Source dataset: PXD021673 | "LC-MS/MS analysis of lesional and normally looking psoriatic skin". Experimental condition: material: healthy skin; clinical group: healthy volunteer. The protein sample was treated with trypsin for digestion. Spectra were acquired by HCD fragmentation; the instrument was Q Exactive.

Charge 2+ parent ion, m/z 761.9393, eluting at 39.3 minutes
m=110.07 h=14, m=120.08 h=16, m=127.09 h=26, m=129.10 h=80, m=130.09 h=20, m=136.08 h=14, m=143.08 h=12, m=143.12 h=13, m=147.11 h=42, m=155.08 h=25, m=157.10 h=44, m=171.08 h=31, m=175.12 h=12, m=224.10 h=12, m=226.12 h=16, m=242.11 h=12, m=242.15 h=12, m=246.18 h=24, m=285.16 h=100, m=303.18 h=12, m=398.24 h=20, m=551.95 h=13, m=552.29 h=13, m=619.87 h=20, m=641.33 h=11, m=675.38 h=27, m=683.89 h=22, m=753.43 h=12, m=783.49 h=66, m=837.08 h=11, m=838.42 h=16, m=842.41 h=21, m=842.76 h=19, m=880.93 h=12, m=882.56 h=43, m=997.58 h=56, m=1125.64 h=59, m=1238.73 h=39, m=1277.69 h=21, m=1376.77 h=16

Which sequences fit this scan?
  GVQLQDVPRGQVVK, probability 0.99

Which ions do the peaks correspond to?
147.11 y1
246.18 y2
783.49 y7
882.56 y8
997.58 y9
1125.64 y10
1238.73 y11
619.87 y11(2+)
683.89 y12(2+)
157.10 b2
285.16 b3
398.24 b4
641.33 b6
1277.69 b12
1376.77 b13
130.09 y1-17
675.38 y12-17(2+)
129.10 a2
753.43 precursor-17(2+)
242.15 internal QL

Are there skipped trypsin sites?
Cleavage did not occur after R9; the total is 1.

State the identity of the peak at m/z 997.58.
m/z 997.58 is identified as y9, representing the last 9 residues (DVPRGQVVK), charge 1+.

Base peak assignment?
m/z 285.16: b3, the first 3 residues (GVQ), charge 1+.

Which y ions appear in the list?
y1, y2, y7, y8, y9, y10, y11 and y12.